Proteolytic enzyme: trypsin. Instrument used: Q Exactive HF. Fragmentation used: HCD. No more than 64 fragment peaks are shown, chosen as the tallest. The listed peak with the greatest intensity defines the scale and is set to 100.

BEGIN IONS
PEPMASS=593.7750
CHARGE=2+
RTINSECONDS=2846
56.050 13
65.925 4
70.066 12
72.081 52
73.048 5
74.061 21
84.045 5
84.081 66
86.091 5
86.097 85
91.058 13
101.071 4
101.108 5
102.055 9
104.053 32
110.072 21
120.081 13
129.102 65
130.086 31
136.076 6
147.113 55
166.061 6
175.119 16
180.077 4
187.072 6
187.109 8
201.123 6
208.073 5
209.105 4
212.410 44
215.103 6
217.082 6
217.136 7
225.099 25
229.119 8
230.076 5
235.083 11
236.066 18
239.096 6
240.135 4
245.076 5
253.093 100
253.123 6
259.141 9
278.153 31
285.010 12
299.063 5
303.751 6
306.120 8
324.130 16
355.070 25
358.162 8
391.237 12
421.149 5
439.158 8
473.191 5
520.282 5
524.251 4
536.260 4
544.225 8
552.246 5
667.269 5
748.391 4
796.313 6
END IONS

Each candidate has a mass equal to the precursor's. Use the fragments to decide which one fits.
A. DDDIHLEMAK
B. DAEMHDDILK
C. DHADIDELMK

C, which is DHADIDELMK.

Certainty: 99%
Peak assignments:
253.093 → b2
86.097 → imm(L/I)
84.081 → imm(K-NH3)
129.102 → y1-H2O
147.113 → y1
104.053 → imm(M)
130.086 → y1-NH3
278.153 → y2
225.099 → a2
110.072 → imm(H)
324.130 → b3
391.237 → y3
235.083 → b2-H2O
102.055 → imm(E)
229.119 → int(DI)
358.162 → int(IDE)
306.120 → b3-H2O
439.158 → b4
796.313 → b7
201.123 → int(DI-CO)
217.082 → int(DE-CO)
187.072 → int(AD)
84.045 → imm(E-H2O)
520.282 → y4
667.269 → b6
473.191 → int(DIDE)
101.108 → imm(K)
552.246 → b5
245.076 → int(DE)
421.149 → b4-H2O
209.105 → int(HA)
748.391 → y6
536.260 → y9^2